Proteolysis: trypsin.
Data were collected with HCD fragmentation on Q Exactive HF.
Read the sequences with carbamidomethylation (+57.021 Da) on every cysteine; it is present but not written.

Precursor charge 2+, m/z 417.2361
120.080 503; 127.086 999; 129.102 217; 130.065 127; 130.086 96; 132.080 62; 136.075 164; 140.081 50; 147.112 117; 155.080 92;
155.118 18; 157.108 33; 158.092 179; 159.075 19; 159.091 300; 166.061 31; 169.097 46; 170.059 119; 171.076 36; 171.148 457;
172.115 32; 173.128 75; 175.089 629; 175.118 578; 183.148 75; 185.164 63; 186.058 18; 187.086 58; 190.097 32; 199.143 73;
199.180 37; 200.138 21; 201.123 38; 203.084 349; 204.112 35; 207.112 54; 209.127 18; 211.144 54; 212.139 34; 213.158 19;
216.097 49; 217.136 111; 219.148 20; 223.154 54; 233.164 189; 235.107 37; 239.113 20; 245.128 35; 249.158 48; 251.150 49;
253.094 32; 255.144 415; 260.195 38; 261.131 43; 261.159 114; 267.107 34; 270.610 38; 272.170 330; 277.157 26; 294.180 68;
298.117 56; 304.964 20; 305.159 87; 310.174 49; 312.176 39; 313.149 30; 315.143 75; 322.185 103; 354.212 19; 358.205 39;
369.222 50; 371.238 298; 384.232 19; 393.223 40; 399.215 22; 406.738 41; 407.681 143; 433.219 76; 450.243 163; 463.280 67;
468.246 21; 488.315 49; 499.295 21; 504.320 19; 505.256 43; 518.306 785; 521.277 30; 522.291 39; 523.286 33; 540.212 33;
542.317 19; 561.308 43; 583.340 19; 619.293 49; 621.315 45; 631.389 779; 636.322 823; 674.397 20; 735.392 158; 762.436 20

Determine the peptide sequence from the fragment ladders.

The precursor ion (m/z 417.2361, charge 2+) has a neutral mass of 832.458 Da.

y ladder, read from the C-terminal end, beginning with water plus a proton (19.018):
y1 175.118: +156.100 = R
y2 272.170: +97.052 = P
y3 371.238: +99.068 = V
y4 518.306: +147.068 = F
y5 631.389: +113.083 = L/I
y6 762.436: +131.047 = M
How far from the last y ion to MH+? 71.03 = A

For the matched peptide, AMLFVPR, the calculated mass is 832.463 Da. Caveat: nothing in these steps tells L from I.

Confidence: very strong, 99%
Peak assignments: 175.118 y1, 272.170 y2, 371.238 y3, 518.306 y4, 631.389 y5, 762.436 y6, 203.084 b2, 157.108 y1-H2O, 158.092 y1-NH3, 255.144 y2-NH3, 354.212 y3-NH3, 175.089 a2, 217.136 internal-ML-CO, 233.164 internal-LF-CO, 245.128 internal-ML, 261.159 internal-LF, 120.080 F immonium